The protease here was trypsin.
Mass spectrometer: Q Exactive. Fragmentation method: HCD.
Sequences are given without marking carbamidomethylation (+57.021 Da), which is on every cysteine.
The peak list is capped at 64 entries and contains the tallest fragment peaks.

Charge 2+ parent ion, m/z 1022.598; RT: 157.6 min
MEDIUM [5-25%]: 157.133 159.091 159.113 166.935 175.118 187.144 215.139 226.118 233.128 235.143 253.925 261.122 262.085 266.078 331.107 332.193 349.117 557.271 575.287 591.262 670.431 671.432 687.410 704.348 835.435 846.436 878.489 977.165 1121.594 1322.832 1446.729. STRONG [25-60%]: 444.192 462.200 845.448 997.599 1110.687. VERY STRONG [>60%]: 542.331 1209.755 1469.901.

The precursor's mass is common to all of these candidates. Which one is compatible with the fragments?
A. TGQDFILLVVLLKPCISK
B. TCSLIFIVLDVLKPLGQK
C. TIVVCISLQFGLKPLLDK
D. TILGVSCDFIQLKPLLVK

B, i.e. TCSLIFIVLDVLKPLGQK. b and y ions matched in the spectrum: 0 for A, 13 for B, 1 for C and 1 for D.

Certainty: 99%
Identified fragments:
- y3, 332.193
- y5, 542.331
- y6, 670.431
- y9, 997.599
- y10, 1110.687
- y11, 1209.755
- y12, 1322.832
- y13, 1469.901
- b2, 262.085
- b3, 349.117
- b4, 462.200
- b5, 575.287
- b7, 835.435
- b3-H2O, 331.107
- b4-H2O, 444.192
- b5-H2O, 557.271
- b6-H2O, 704.348